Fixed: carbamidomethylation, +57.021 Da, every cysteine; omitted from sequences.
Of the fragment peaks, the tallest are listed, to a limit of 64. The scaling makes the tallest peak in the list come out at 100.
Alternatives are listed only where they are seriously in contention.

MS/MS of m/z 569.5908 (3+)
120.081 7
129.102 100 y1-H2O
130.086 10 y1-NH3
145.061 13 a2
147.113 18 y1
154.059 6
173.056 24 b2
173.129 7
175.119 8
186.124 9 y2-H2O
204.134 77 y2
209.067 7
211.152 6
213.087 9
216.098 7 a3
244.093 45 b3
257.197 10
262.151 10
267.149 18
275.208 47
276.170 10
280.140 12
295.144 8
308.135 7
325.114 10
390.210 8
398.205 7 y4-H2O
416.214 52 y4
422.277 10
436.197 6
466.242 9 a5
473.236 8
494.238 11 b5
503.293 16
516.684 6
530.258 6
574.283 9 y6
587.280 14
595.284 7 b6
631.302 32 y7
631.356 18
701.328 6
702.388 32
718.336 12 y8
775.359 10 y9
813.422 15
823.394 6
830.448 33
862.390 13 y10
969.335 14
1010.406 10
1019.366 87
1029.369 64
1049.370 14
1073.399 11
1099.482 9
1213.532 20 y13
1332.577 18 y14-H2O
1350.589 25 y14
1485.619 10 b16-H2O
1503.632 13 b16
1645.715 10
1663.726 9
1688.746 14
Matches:
* DGALHTVESGSGGTPDGK with a sodium ion in place of a proton (+21.982 Da) (unlocalised) | 90%
Protein's organism: Nitrososphaera viennensis; Measured neutral mass: 1705.751 Da

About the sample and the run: Sample source (organism): Nitrososphaera viennensis EN76. Sample details: strain: EN76; material: membrane fraction; medium: freshwater medium with ammonium chloride and pyruvate; setting: continuous bioreactor culture; extract: n-dodecyl-beta-D-maltoside solubilised membrane proteins, gel bands. Proteolysis: trypsin. The mass spectrometer used for acquisition was Q Exactive HF. Fragment peaks have been charge-reduced to 1+ wherever their charge could be determined.